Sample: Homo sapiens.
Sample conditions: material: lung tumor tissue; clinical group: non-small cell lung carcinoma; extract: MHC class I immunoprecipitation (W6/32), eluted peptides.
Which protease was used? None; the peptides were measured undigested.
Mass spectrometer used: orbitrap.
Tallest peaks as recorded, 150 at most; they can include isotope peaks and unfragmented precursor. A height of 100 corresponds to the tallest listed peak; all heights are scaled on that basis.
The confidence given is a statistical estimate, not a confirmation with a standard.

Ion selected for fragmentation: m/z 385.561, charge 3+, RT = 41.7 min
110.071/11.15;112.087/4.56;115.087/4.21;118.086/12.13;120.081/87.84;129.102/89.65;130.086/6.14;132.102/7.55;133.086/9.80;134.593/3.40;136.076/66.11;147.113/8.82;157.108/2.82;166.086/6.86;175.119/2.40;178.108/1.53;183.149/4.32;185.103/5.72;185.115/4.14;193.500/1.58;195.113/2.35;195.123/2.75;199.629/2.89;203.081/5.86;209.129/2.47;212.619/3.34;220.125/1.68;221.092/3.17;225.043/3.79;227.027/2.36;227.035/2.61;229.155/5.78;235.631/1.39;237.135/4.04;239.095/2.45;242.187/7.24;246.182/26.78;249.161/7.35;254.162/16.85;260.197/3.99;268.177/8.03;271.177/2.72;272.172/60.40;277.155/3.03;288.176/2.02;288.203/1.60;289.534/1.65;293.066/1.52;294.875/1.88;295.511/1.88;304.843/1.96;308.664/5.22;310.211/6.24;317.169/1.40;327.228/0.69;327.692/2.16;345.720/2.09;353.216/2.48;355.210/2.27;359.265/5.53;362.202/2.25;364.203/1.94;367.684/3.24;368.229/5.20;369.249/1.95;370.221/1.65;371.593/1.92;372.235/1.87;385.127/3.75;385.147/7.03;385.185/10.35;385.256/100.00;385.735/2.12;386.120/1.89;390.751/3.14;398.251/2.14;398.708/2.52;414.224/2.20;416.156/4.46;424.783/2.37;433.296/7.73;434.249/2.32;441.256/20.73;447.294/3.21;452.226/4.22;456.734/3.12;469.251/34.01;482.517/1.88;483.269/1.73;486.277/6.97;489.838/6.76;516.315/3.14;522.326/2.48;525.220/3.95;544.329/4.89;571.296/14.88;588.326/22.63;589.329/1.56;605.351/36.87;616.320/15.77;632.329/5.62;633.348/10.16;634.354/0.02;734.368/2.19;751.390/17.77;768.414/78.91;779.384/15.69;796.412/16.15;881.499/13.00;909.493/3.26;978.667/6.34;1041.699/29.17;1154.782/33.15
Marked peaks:
| m/z | ion |
|---|---|
| 112.087 | R-NH3 immonium |
| 118.086 | y1 |
| 120.081 | F immonium |
| 134.593 | b2-NH3++ |
| 136.076 | Y immonium |
| 178.108 | b3-NH3++ |
| 229.155 | y2-NH3 |
| 246.182 | y2 |
| 268.177 | b2-NH3 |
| 308.664 | b5-NH3++ |
| 355.210 | b3-NH3 |
| 359.265 | y3 |
| 372.235 | b3 |
| 398.708 | b6++ |
| 469.251 | b4-NH3 |
| 486.277 | b4 |
| 522.326 | y4 |
| 605.351 | a5 |
| 616.320 | b5-NH3 |
| 633.348 | b5 |
| 634.354 | b5 M+1 |
| 768.414 | a6 |
| 779.384 | b6-NH3 |
| 796.412 | b6 |
| 881.499 | a7 |
| 909.493 | b7 |
Possible peptides:
1) KRSNFYIKV (prob. 0.99)
Formula: C54H87N15O13
Bond coverage: 6 of 8
From protein: Band 4.1-like protein 2 (EPB41L2, O43491)
Protein positions: 451-459